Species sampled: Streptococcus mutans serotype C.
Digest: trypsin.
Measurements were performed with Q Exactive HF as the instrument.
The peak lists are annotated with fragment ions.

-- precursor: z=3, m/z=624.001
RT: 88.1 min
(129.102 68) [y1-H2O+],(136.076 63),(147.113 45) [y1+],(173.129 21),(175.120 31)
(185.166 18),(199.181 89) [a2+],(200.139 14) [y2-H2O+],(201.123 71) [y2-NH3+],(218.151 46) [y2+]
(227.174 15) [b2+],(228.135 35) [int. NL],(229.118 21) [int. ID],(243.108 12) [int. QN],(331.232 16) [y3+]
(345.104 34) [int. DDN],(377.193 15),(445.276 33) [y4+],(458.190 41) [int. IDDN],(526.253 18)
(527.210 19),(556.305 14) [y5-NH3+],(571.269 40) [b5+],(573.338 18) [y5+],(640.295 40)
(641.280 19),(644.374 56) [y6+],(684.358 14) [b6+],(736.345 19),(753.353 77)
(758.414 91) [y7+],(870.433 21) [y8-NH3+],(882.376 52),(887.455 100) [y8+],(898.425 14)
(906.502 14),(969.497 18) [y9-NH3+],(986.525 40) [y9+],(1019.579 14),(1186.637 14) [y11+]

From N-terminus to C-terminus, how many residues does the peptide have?
It has 17 residues.

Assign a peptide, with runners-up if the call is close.
IIDDNLSLVENAQNLAK, 0.99